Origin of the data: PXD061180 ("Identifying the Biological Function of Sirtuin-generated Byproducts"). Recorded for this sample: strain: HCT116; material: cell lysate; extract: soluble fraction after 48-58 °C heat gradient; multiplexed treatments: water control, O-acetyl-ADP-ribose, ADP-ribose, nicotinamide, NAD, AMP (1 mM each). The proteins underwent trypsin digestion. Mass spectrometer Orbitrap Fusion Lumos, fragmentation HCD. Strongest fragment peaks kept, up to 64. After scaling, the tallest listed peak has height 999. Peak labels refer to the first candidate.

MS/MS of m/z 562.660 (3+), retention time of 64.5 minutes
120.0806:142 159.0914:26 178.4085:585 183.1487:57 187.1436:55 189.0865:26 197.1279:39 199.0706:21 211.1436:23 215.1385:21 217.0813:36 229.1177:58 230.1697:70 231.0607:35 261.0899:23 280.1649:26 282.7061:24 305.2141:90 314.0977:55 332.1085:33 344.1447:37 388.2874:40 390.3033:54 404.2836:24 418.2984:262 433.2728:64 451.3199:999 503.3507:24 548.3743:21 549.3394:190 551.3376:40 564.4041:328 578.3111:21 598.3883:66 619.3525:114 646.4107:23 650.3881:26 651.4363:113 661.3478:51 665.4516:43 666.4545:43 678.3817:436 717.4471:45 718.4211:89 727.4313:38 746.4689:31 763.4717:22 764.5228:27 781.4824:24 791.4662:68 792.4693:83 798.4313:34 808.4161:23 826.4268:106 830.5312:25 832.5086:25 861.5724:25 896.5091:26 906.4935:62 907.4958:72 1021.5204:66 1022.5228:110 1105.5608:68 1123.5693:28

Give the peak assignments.
- 451.3199: y(1) +K[+304.2071]
- 564.4041: y(2) +L
- 282.7061: y(2) 2+
- 665.4516: y(3) +T
- 418.2984: b(1) +[+304.2071]-I
- 549.3394: b(2) +M
- 678.3817: b(3) +E
- 791.4662: b(4) +L
- 906.4935: b(5) +D
- 1021.5204: b(6) +D
- 390.3033: a(1)
- 650.3881: a(3)
- 763.4717: a(4)
- 187.1436: int(TL-CO)
- 189.0865: int(DT-CO)
- 197.1279: int(TL-H2O)
- 199.0706: int(DT-H2O)
- 215.1385: int(TL)
- 217.0813: int(DT)
- 229.1177: int(LD)
- 231.0607: int(DD)
- 261.0899: int(ME)
- 314.0977: int(DDT-H2O)
- 332.1085: int(DDT)
- 344.1447: int(LDD)
- 305.2141: intact tag

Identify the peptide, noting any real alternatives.
[+304.2071]-IMELDDTLK[+304.2071]
Est. probability: 99%

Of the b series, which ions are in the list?
b1, b2, b3, b4, b5 and b6.

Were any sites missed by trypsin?
No.

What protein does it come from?
Serine/threonine-protein phosphatase 2A catalytic subunit alpha isoform (PPP2CA, P67775), residues 275 to 283; it is shared, with other genes numbering 1.